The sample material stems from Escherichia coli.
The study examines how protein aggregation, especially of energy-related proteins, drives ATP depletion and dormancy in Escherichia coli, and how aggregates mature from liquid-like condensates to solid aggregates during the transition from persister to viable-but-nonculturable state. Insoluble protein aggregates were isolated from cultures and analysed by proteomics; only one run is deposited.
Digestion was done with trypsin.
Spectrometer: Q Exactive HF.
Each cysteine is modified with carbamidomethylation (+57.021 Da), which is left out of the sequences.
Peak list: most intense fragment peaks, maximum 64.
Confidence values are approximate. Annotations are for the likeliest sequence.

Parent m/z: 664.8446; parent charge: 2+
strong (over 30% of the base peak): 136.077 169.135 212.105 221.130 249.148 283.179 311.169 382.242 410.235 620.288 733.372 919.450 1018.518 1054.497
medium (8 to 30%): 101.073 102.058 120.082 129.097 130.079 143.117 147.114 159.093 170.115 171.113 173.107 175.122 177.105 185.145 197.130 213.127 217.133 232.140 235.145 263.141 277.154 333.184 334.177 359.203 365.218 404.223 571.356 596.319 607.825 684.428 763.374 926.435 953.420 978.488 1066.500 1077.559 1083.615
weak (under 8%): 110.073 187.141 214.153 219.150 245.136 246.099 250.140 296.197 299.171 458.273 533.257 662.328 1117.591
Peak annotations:
ion	m/z
y1	147.114
W immonium	159.093
b3	212.105
a4	283.179
int(PVV)	296.197
b4	311.169
a5	382.242
b5	410.235
y5	533.257
b6	596.319
y11^2	607.825
y6	620.288
y7	733.372
y8	919.450
y9	1018.518
y10	1117.591
Call: GGPVVWLSEADAK (confidence 0.99)
Formula: C60H93N15O19 | Precursor error: -1.9 ppm | Bond coverage: 8 of 12 | From protein: Respiratory nitrate reductase 1 alpha chain (narG, P09152) | Protein positions: 1114-1126
Probable co-eluting peptide: IMGGADVILVPSR/2 at m/z 664.37, with y3 359.203, y4 458.273, y5 571.356, y11 1083.615